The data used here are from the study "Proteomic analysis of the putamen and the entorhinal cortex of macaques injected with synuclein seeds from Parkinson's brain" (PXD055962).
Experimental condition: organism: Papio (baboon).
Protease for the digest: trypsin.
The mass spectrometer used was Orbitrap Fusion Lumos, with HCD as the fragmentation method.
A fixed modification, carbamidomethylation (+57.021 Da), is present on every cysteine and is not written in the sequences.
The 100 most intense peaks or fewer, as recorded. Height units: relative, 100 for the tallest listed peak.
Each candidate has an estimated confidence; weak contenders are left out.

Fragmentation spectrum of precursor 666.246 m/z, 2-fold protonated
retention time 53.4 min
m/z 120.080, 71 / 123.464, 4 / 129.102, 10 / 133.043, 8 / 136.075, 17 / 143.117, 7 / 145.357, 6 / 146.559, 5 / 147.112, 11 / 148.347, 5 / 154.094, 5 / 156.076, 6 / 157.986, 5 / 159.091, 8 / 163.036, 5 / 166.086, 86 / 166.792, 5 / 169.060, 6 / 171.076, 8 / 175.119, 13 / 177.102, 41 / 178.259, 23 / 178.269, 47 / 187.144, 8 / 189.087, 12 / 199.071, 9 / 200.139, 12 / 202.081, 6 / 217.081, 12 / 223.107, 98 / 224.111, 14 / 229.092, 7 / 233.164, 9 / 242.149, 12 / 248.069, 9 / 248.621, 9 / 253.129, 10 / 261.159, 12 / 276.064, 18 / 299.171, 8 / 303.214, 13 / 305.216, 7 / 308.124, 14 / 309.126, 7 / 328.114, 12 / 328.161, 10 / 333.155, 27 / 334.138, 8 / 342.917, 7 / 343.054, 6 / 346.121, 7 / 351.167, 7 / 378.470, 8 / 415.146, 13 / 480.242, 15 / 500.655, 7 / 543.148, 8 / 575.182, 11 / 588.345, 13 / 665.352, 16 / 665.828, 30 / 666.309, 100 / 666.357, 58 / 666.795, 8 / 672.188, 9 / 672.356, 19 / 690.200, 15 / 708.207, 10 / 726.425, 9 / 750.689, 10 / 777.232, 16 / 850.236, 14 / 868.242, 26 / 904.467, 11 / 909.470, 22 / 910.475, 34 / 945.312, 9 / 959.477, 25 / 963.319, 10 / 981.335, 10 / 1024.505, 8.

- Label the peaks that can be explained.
  166.086 y1 | 223.107 y2 | 351.167 y3 | 217.081 b2 | 346.121 b3 | 708.207 b6 | 868.242 b7 | 981.335 b8 | 333.155 y3-H2O | 334.138 y3-NH3 | 199.071 b2-H2O | 328.114 b3-H2O | 415.146 b4-H2O | 575.182 b5-H2O | 690.200 b6-H2O | 850.236 b7-H2O | 963.319 b8-H2O | 189.087 a2 | 299.171 LQG internal | 120.080 Imm-F | 133.043 Imm-C(cam) | 224.111 y2 isotope

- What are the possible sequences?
  ESESCDCLQGF
Match probability: 99%

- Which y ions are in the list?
  y1, y2 and y3.

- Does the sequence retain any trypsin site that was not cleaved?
  None.

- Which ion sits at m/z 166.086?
  The peak at m/z 166.086 comes from y1, that is, the last residue (F), charge 1+.

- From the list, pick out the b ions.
  b2, b3, b6, b7 and b8.